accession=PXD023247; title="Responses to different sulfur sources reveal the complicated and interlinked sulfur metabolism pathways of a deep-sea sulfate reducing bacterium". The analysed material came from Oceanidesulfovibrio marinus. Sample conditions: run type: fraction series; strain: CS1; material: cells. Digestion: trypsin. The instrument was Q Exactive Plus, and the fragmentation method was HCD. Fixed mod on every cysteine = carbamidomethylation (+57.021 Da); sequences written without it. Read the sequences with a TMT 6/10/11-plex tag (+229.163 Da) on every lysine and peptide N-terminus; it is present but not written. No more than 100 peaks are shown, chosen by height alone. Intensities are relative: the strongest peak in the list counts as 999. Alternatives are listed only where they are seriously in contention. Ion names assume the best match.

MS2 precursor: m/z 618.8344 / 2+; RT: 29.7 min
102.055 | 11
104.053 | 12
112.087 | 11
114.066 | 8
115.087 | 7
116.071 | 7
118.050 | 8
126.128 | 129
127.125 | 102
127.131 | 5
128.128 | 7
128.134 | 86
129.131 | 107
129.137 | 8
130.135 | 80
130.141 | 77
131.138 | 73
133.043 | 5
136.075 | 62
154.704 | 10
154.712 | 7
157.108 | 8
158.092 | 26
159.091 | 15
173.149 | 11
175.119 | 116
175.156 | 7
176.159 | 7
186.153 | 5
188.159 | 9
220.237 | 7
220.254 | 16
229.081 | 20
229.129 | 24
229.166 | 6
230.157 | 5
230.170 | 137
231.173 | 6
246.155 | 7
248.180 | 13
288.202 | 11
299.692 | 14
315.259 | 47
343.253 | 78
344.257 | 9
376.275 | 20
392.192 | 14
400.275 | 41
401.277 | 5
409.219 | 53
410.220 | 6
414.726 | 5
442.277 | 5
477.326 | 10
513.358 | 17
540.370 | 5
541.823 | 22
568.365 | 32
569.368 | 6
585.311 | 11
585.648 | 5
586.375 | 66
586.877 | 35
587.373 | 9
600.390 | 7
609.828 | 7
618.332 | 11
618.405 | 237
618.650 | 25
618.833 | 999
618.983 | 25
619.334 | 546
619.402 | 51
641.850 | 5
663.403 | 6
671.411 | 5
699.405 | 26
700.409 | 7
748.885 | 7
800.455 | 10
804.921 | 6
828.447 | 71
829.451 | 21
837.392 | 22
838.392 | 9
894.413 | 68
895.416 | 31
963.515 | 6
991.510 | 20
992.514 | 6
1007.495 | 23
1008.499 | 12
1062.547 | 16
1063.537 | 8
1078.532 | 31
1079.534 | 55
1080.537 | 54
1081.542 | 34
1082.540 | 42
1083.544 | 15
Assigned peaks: 175.119 y1; 246.155 y2; 409.219 y3; 837.392 y7; 894.413 y8; 343.253 b1; 400.275 b2; 568.365 b4; 699.405 b5; 828.447 b6; 991.510 b7; 1062.547 b8; 157.108 y1-H2O; 158.092 y1-NH3; 229.129 y2-NH3; 392.192 y3-NH3; 315.259 a1; 540.370 a4; 671.411 a5; 800.455 a6; 963.515 a7; 609.828 prec-H2O^2+; 618.833 prec^2+; 102.055 Imm-E; 104.053 Imm-M; 112.087 Imm-R-NH3; 136.075 Imm-Y; 230.170 tag ion; 126.128 reporter ion; 127.125 reporter ion; 127.131 reporter ion; 128.128 reporter ion; 128.134 reporter ion; 129.131 reporter ion; 129.137 reporter ion; 130.135 reporter ion; 130.141 reporter ion; 131.138 reporter ion; 231.173 tag ion isotope; 344.257 b1 isotope; 401.277 b2 isotope; 410.220 y3 isotope; 569.368 b4 isotope; 619.334 prec^2+ isotope; 700.409 b5 isotope; 829.451 b6 isotope; 838.392 y7 isotope; 895.416 y8 isotope; 992.514 b7 isotope
Peptide call: LGPAMEYAR [near certain, 99%]
Formula: C52[13C]4H90N13[15N]O15S
Precursor error: +0.6 ppm
Share of listed intensity explained: 76%
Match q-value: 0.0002
Protein: Beta-phosphoglucomutase (DQK91_13155, A0A6P1ZF19)
Protein's organism: Oceanidesulfovibrio marinus
Residues the ladder does not order: P3-A4